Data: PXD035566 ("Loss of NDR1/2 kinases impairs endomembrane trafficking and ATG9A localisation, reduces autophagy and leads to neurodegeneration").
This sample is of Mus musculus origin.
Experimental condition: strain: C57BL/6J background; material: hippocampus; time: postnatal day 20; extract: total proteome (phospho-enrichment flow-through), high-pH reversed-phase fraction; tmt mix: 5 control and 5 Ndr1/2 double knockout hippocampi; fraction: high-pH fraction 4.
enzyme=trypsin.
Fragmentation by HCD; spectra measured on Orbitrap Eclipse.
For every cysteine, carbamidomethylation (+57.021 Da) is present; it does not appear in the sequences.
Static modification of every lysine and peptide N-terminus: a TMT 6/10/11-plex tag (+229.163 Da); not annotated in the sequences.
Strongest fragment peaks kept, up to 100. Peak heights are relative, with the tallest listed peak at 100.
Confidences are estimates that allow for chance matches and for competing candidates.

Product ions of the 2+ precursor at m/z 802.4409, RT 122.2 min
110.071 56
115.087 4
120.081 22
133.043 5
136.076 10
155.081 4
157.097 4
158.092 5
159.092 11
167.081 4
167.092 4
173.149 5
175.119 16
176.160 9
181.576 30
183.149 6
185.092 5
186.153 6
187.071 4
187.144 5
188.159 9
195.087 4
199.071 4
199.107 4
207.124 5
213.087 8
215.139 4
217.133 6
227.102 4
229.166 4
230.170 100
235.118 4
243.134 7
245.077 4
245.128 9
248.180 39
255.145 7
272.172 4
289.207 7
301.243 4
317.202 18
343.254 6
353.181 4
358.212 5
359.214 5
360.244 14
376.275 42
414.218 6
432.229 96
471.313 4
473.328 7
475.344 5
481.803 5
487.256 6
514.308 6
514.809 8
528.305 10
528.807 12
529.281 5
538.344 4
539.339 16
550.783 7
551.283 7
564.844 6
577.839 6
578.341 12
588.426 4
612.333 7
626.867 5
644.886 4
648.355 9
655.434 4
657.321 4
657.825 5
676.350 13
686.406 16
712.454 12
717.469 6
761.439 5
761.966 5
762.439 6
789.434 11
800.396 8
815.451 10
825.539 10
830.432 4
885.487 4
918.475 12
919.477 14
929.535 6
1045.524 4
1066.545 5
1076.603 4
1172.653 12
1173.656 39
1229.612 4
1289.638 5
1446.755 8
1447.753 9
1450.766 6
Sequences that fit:
* SDPFLEFYK, firm
Modified residues: only the fixed ones
Precursor mass error: -1.7 ppm
Protein: Copine-2 (Cpne2, P59108)
Order not shown by the fragments: none
Peak identities:
imm(F) 120.08
imm(Y) 136.08
intact tag 230.17
a1 289.21
b1 317.20
PFL internal 358.21
y1 376.28
b2-H2O 414.22
b2 432.23
PFLE internal 487.26
b3 529.28
y2 539.34
a4 648.36
b4 676.35
y3 686.41
a5 761.44
b5 789.43
y4 815.45
b6 918.48
b6 iso1 919.48
y7 1172.65